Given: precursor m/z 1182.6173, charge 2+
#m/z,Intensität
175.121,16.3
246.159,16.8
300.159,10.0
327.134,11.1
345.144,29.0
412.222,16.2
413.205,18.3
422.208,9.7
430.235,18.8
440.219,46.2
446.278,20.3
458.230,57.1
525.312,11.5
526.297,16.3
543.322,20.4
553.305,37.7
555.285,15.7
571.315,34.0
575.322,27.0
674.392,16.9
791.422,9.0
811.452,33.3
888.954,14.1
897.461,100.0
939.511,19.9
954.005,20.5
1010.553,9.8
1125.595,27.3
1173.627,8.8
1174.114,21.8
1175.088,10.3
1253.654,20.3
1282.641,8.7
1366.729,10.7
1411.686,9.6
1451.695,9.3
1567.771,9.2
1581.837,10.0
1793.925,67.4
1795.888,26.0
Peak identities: 175.121 = y1; 246.159 = y2; 446.278 = y4; 575.322 = y5; 674.392 = y6; 811.452 = y7; 939.511 = y8; 1125.595 = y9; 1253.654 = y10; 1366.729 = y11; 1581.837 = y13; 791.422 = y13++; 1793.925 = y15; 897.461 = y15++; 954.005 = y16++; 1010.553 = y17++; 345.144 = b4; 458.230 = b5; 571.315 = b6; 888.954 = y15-NH3++; 327.134 = b4-H2O; 440.219 = b5-H2O; 553.305 = b6-H2O; 430.235 = a5; 543.322 = a6; 1174.114 = prec-NH3++; 300.159 = internal-ADL
Best hit: GTADLLPDNTLQWQHVESIAR
ID confidence: near certain, 99%
Calculated mass: 2363.1870 Da
Precursor mass error: +14.0 ppm
Explained intensity: 81%
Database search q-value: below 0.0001
Protein match: Histidine--tRNA ligase (hisS, A0ABS7V4L8)
Location: 11-31
Measured neutral mass: 2363.220 Da
Likely interfering peptide: IINATSQAGVEGNENLTVYGSTK/2 at m/z 1183.62, with 555.285 = y5; 1282.641 = y12; 1411.686 = y13; 1567.771 = y15

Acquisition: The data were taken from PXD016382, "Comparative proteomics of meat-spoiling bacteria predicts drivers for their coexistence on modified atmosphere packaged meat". Experimental condition: material: bacterial cells; medium: meat simulation medium; time: exponential growth phase. Proteins were digested with trypsin. These are HCD spectra acquired on Q Exactive HF-X.